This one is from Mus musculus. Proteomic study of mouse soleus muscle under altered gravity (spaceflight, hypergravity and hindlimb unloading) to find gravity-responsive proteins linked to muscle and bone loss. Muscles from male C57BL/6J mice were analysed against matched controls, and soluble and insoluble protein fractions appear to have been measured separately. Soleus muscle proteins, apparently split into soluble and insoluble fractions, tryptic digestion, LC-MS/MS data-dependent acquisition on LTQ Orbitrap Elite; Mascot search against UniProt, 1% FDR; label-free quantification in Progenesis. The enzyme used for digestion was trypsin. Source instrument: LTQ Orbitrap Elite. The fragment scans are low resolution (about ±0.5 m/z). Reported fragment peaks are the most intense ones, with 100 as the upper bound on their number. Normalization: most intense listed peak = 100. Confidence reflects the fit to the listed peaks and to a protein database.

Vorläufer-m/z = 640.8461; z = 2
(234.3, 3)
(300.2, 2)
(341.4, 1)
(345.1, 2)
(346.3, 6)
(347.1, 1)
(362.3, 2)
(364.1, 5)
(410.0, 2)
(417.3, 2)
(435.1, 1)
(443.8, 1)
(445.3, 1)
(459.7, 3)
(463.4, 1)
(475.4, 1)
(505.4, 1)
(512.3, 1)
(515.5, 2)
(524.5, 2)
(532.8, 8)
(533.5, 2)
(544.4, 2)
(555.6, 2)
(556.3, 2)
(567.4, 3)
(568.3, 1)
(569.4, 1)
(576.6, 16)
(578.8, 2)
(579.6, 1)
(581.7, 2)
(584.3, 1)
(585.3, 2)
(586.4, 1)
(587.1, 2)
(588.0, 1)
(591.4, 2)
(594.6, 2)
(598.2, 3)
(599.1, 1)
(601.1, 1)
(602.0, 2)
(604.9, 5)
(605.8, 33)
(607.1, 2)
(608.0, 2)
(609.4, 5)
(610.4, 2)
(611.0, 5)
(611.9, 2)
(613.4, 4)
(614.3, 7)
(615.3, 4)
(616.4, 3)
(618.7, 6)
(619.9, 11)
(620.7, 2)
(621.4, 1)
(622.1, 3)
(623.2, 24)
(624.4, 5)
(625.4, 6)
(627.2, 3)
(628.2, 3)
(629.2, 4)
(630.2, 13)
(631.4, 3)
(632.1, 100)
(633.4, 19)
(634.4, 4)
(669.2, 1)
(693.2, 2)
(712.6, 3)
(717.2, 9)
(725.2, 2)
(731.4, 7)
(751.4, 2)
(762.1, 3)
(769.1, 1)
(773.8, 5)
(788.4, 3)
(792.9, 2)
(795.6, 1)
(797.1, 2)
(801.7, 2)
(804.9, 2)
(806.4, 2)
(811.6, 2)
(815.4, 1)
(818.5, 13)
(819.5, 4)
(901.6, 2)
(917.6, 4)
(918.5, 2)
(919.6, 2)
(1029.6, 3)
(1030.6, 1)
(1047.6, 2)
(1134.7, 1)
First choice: ESFVK[+57.0215]GTIQSK - likely, 75%; alternatively something else - long shot, 25%
Ions assigned:
234.3 → y2
633.4 → y6
818.5 → y7
917.6 → y8
532.8 → y9(2+)
576.6 → y10(2+)
364.1 → b3
345.1 → y3-NH3
346.3 → b3-H2O
630.2 → b5-H2O
788.4 → b7-H2O
1029.6 → b9-H2O
632.1 → prec-H2O(2+)
634.4 → y6 iso1
819.5 → y7 iso1
918.5 → y8 iso1